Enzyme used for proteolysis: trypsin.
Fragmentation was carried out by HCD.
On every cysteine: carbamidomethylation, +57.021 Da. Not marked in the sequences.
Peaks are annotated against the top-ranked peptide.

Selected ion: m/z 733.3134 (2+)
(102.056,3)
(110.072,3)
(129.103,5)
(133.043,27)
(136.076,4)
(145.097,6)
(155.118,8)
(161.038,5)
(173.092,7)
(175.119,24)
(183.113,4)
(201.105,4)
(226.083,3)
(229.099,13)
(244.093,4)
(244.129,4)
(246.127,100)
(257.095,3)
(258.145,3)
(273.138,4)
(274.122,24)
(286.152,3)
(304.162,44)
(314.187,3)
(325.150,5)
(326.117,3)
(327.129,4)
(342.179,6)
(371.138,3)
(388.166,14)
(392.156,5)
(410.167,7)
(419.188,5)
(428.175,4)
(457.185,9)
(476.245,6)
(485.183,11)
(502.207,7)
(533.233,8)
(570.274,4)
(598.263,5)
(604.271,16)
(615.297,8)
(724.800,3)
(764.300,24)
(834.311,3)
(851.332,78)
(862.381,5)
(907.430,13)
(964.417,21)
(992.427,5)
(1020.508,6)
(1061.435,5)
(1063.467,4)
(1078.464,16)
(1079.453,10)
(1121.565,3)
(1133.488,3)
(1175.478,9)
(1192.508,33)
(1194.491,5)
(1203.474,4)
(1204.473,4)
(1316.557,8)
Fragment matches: y1 (175.119), y2 (304.162), y3 (419.188), y4 (533.233), y5 (604.271), y6 (764.300), y7 (851.332), y8 (964.417), y9 (1078.464), y10 (1192.508), b2 (274.122), b3 (388.166), b4 (502.207), b5 (615.297), y2-H2O (286.152), y7-NH3 (834.311), y9-NH3 (1061.435), y10-NH3 (1175.478), b3-NH3 (371.138), b4-NH3 (485.183), b5-NH3 (598.263), a1 (133.043), a2 (246.127), p-NH3++ (724.800), internal LNN (342.179), immonium E (102.056)
Putative IDs:
1. CLNNLSCANDER (high, 99%)
Chemical formula: C55H92N20O23S2
Calculated mass: 1464.6086 Da
Mass error: +2.5 ppm
Matched intensity: 72%
Bonds covered: 10 of 11
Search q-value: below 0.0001
Observed mass: 1464.612 Da
Stretches of unproven order: C1-L2